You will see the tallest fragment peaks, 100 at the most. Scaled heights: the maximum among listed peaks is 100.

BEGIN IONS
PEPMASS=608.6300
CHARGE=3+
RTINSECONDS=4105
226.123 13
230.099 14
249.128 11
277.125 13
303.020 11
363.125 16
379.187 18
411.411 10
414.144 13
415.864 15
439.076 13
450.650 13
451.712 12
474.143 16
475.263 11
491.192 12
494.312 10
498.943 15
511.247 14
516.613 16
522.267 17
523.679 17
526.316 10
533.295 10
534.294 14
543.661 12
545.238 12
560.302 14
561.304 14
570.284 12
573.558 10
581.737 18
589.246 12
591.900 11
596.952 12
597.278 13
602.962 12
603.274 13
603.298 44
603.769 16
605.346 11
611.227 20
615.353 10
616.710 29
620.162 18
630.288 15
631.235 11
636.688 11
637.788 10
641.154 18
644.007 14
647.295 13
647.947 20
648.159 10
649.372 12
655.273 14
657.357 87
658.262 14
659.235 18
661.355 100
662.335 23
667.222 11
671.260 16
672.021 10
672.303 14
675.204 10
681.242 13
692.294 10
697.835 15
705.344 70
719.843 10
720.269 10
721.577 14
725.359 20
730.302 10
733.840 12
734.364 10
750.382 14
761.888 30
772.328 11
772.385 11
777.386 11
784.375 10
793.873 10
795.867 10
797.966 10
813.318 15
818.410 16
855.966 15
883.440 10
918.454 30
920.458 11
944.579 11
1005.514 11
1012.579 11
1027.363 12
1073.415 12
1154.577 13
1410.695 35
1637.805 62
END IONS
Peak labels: 533.295 [y(5)+] | 661.355 [y(7)+ +GA] | 918.454 [y(9)+ +EQ] | 705.344 [y(13)++] | 761.888 [y(14)++ +L] | 1637.805 [y(15)+ +D] | 777.386 [b(6)+] | 772.385 [y(8)-NH3+] | 637.788 [b(11)-NH3++] | 602.962 [parent-NH3+++]
Call: WDLSKFEEQGASDLAK (prob. 0.90)
Modifications: none | Elemental formula: C81H122N20O28 | Monoisotopic mass: 1822.8737 Da | Cleavages seen: 7 of 15 | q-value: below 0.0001 | Taxon: Homo sapiens

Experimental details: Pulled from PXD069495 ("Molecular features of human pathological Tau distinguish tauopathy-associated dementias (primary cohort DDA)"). The sample was prepared from Homo sapiens. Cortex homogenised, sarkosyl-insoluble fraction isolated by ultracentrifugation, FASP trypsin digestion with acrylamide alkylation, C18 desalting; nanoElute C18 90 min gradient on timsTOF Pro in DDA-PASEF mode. Recorded for this sample: material: cerebral cortex; clinical group: Alzheimer disease; extract: sarkosyl-insoluble fraction. The proteins underwent trypsin digestion. The spectra were recorded on timsTOF Pro.